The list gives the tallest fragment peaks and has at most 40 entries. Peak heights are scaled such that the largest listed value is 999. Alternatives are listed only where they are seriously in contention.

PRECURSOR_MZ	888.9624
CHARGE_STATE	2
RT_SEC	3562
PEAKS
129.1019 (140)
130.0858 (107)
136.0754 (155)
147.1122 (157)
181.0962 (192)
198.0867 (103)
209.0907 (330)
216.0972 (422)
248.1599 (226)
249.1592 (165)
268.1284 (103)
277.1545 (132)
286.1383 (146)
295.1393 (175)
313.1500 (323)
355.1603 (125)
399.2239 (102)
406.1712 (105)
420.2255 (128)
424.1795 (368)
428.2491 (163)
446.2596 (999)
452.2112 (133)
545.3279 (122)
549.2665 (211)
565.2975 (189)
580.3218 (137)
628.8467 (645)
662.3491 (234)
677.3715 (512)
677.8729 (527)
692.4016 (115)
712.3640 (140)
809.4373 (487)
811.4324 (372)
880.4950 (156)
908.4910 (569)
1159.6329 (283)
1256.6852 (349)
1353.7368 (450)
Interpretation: [Gln->pyro-Glu]-QPSQPPPQEIFVPTTK (confidence 0.99)
Calculated monoisotopic mass: 1775.9094 Da
Precursor mass error: +0.5 ppm
Explained intensity: 79%
Cleavages seen: 9 of 15
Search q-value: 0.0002
Taxon: Homo sapiens
Annotated peaks: 147.1122 [y1]; 248.1599 [y2]; 446.2596 [y4]; 545.3279 [y5]; 692.4016 [y6]; 1159.6329 [y10]; 580.3218 [y10^2]; 1256.6852 [y11]; 628.8467 [y11^2]; 1353.7368 [y12]; 677.3715 [y12^2]; 209.0907 [b2]; 424.1795 [b4]; 129.1019 [y1-18]; 130.0858 [y1-17]; 428.2491 [y4-18]; 406.1712 [b4-18]; 181.0962 [a2]; 268.1284 [a3]; 198.0867 [internal SQ-18]; 216.0972 [internal SQ]; 295.1393 [internal PSQ-18]; 313.1500 [internal PSQ]; 355.1603 [internal PQE]; 399.2239 [internal VPTT]; 420.2255 [internal QPPP]; 452.2112 [internal PPQE]; 549.2665 [internal PPPQE]; 565.2975 [internal PPQEI]; 662.3491 [internal PPPQEI]; 712.3640 [internal PPQEIF]; 677.8729 [y12^2+i]

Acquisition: The sample under study is from Homo sapiens. Experimental condition: material: saliva. Digestion enzyme: trypsin. For these measurements the instrument was Q Exactive and fragmentation was done by HCD.